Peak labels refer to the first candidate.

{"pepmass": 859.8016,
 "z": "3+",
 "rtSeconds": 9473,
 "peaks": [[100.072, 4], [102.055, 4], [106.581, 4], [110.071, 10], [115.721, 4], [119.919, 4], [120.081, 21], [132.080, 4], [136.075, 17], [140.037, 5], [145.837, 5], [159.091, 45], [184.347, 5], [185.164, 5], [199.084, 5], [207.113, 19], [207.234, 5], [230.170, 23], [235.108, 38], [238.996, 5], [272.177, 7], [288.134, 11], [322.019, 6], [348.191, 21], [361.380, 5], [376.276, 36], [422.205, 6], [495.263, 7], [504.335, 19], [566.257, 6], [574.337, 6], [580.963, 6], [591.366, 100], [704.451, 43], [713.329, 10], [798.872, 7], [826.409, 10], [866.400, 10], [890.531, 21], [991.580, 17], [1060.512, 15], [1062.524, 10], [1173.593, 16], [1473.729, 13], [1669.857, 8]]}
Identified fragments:
  102.055 E immonium
  110.071 H immonium
  120.081 F immonium
  136.075 Y immonium
  159.091 W immonium
  207.113 a2
  230.170 whole tag
  235.108 b2
  288.134 int(TW)
  348.191 b3
  376.276 y1
  495.263 b4
  504.335 y2
  574.337 y3-NH3
  591.366 y3
  704.451 y4
  890.531 y5
  991.580 y6
  1060.512 b9
  1173.593 b10
  1473.729 b13
  1669.857 b15-H2O
Top candidate: AYIFIDEAHITQALTWLSQK(tmt) (prob. 99%)
Modified residues: a TMT 6/10/11-plex tag on K20
Intensity explained: 79%
Protein match: Alpha-2-macroglobulin (A2M, A0ABI7YCN6)
Observed mass: 2576.383 Da
Residues the ladder does not order: A1-Y2, I5-H9, T11-A13

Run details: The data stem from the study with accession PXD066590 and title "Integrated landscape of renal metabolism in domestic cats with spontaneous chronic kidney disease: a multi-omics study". Biological source: Felis catus. Experimental condition: material: kidney medulla. Protein digestion was performed with trypsin. The mass spectrometer used for acquisition was Orbitrap Fusion Lumos.